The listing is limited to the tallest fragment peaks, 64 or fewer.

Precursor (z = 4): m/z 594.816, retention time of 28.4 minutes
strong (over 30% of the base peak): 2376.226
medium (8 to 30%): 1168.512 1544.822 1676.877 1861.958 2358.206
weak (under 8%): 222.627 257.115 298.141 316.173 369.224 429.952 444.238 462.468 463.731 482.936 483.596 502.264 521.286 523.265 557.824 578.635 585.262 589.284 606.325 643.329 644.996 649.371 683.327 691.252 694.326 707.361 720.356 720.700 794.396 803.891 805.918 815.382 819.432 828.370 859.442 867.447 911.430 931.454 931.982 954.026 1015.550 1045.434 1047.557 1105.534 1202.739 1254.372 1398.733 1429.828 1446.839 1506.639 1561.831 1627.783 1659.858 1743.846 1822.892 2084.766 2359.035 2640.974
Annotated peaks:
mz,ion
444.238,y(4)
222.627,y(4)++
643.329,y(6)
815.382,y(8)
1045.434,y(10)
1446.839,b(12)
482.936,b(12)+++
1561.831,b(13)
521.286,b(13)+++
1676.877,b(14)
867.447,b(15)++
578.635,b(15)+++
1861.958,b(16)
644.996,b(17)+++
1015.550,b(18)++
720.356,b(19)+++
683.327,y(7)-NH3
911.430,y(17)-NH3++
557.824,b(9)-NH3++
1429.828,b(12)-NH3
1544.822,b(13)-NH3
1659.858,b(14)-NH3
2376.226,parent
Sequence: QRRPLRPQVVTDDDGQAPEAK - good
Mods: none
Monoisotopic mass: 2375.2306 Da
Backbone bonds with an ion: 9 of 20
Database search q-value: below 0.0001
Protein: Adipocyte plasma membrane-associated protein (APMAP, Q9HDC9)
Measured neutral mass: 2375.235 Da

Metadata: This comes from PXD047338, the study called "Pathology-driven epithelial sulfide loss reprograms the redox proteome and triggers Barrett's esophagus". Sample species: Homo sapiens. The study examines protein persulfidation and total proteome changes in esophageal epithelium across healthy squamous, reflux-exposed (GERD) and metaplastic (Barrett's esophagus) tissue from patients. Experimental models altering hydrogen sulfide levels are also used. Sample details: material: esophageal biopsy. The digestion used trypsin. Spectra were acquired on timsTOF Pro 2.